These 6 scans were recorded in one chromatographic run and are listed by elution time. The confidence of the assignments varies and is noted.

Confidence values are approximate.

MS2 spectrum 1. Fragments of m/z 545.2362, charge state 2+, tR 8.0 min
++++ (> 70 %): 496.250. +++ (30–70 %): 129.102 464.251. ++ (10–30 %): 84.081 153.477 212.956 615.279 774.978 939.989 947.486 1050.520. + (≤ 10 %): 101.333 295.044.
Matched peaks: 496.250 is y4+, 129.102 is y1-H2O+, 84.081 is imm(K-NH3)
Best hit: KDC[Propionamide]C[Propionamide]ADYK at M+2
Certainty: 30%
Precursor neutral mass: 1088.458 Da (M+2 peak)

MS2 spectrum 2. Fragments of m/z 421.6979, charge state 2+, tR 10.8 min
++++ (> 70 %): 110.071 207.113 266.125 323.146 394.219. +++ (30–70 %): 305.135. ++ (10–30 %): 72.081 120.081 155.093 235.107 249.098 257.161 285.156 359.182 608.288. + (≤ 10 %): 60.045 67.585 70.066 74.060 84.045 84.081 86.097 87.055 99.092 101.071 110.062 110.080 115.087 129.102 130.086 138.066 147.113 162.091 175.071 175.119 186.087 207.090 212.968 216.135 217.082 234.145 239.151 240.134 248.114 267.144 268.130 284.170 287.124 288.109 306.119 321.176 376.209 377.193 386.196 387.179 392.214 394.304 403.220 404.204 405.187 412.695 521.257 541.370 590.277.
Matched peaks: 147.113 is y1+, 234.145 is y2+, 321.176 is y3+, 392.214 is y4+, 521.257 is y5+, 608.288 is y6+, 235.107 is b2+, 129.102 is y1-H2O+, 130.086 is y1-NH3+, 216.135 is y2-H2O+, 590.277 is y6-H2O+, 60.045 is a1+, 207.113 is a2+, 412.695 is prec-H2O++, 84.045 is imm(E-H2O), 84.081 is imm(K-NH3), 120.081 is imm(F)
Best hit: SFSEASSK
Certainty: 95%
Formula: C35H55N9O15; Precursor neutral mass: 841.381 Da

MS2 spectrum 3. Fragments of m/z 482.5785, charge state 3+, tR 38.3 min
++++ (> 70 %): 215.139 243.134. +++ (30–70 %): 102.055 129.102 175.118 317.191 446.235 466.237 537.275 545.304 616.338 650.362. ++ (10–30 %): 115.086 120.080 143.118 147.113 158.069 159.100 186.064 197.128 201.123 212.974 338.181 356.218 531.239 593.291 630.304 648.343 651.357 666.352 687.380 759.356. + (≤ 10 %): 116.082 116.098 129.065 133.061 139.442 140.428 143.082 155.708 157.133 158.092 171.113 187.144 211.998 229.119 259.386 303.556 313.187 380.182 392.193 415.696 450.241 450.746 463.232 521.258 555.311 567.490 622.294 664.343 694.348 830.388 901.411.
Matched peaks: 175.118 is y1+, 317.191 is y3+, 159.100 is y3++, 446.235 is y4+, 545.304 is y5+, 616.338 is y6+, 687.380 is y7+, 531.239 is b5+, 630.304 is b6+, 759.356 is b7+, 380.182 is b7++, 830.388 is b8+, 415.696 is b8++, 901.411 is b9+, 158.092 is y1-NH3+, 102.055 is imm(E)
Best hit: SGKEEVEAAVEAAR
Certainty: 99%
Formula: C59H100N18O24; Precursor neutral mass: 1444.714 Da

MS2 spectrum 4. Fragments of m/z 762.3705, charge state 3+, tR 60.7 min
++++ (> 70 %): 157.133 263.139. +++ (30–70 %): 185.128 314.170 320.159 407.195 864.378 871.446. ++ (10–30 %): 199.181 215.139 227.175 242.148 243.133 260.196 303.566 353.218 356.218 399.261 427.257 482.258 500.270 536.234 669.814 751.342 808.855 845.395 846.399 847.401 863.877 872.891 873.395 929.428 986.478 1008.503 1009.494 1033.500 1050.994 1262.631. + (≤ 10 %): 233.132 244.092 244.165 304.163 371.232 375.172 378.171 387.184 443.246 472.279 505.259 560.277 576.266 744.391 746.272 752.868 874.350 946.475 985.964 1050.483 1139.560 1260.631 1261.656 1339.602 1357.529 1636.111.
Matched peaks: 260.196 is y2+, 871.446 is y8+, 1008.503 is y9+, 669.814 is y12++, 751.342 is y13++, 808.855 is y14++, 872.891 is y15++, 929.428 is y16++, 985.964 is y17++, 1050.483 is y18++, 185.128 is b2+, 314.170 is b3+, 427.257 is b4+, 946.475 is b8+, 1033.500 is b9+, 371.232 is y3-H2O+, 443.246 is y4-NH3+, 560.277 is y10-NH3++, 863.877 is y15-H2O++, 864.378 is y15-NH3++, 157.133 is a2+, 199.181 is int(LL-CO), 215.139 is int(IE-CO), 227.175 is int(LL), 242.148 is int(LQ), 243.133 is int(IE), 244.092 is int(QD), 356.218 is int(IEL), 873.395 is y15++ M+1, 1050.994 is y18++ M+1
Best hit: AIELLQDYSDQHPENAAEIK at M+1
Certainty: 90%
Formula: C99H154N26O36; Precursor neutral mass: 2284.090 Da (M+1 peak)

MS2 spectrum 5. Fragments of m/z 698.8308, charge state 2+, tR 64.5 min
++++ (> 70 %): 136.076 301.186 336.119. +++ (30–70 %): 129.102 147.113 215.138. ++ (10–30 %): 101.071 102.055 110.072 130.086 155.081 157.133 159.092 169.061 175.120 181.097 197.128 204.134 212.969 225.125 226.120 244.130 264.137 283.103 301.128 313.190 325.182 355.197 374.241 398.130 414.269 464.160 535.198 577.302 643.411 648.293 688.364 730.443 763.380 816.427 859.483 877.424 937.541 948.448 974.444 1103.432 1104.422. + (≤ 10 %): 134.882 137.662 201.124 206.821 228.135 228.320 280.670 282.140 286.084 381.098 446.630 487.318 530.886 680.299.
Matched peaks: 147.113 is y1+, 204.134 is y2+, 301.186 is y3+, 414.269 is y4+, 577.302 is y5+, 763.380 is y6+, 877.424 is y7+, 336.119 is b3+, 129.102 is y1-H2O+, 130.086 is y1-NH3+, 464.160 is int(NWM[Dioxidation]), 535.198 is int(ANWM[Dioxidation]), 136.076 is imm(Y), 159.092 is imm(W)
Best hit: YGDLANWM[Dioxidation]IPGK
Certainty: 85%
Other contenders: YGDLANW[Dioxidation]MIPGK (5%)
Positional isomers that this scan does not fully resolve.
Formula: C63H93N15O19S; Precursor neutral mass: 1395.647 Da

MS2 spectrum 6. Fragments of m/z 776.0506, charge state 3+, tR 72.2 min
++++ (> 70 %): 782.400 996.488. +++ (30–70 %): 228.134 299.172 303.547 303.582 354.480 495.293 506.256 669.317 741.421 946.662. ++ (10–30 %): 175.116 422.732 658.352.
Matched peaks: 506.256 is y5+, 669.317 is y6+, 782.400 is y7+, 996.488 is y9+, 228.134 is b3+, 299.172 is b4+, 495.293 is b6+, 658.352 is b7+
Best hit: LGGAPVYMDQQGIDVLYSGSQK
Certainty: 90%
Formula: C102H160N26O34S; Precursor neutral mass: 2325.130 Da

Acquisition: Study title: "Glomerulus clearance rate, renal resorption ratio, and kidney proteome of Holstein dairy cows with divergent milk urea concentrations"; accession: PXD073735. Species sampled: Bos taurus. The sample: strain: German Holstein; material: kidney cortex and medulla; medium: total mixed ration, 15% crude protein. Protein cleavage by trypsin. These spectra were measured on Q Exactive HF.